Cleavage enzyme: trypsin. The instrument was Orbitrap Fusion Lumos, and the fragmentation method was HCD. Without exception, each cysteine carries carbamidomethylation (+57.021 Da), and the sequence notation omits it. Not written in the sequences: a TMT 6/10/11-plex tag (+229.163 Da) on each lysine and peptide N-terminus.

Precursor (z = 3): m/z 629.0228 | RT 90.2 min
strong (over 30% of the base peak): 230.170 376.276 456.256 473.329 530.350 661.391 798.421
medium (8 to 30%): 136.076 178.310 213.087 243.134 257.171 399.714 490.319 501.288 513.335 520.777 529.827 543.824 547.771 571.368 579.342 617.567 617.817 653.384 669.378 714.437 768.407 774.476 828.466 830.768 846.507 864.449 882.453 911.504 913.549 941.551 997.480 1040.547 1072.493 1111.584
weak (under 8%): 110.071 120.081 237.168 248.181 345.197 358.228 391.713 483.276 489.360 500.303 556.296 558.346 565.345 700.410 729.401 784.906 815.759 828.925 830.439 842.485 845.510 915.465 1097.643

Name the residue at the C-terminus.
Lysine, i.e. K.

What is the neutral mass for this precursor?
With 1.00728 as the proton mass, (m/z − 1.00728) × 3 = 1884.047 Da.

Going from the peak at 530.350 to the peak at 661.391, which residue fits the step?
The two peaks differ by 131.041; this matches methionine (M), residue mass 131.040.

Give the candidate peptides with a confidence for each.
PSSPAELEALMGPK - almost certain, 99%

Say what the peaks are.
798.421 [b6], 530.350 [y3], 473.329 [y2], 376.276 [y1], 661.391 [y4], 230.170 [intact tag], 1111.584 [b9], 243.134 [int EL], 911.504 [b7], 669.378 [b5], 1040.547 [b8], 501.288 [b3], 774.476 [y5], 845.510 [y6], 237.168 [y2²⁺], 483.276 [b3-H2O]

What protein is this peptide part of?
Glycine cleavage system H protein 3, mitochondrial (GDH3, Q9LQL0), residues 140 to 153 (other genes whose proteins hold it: 1).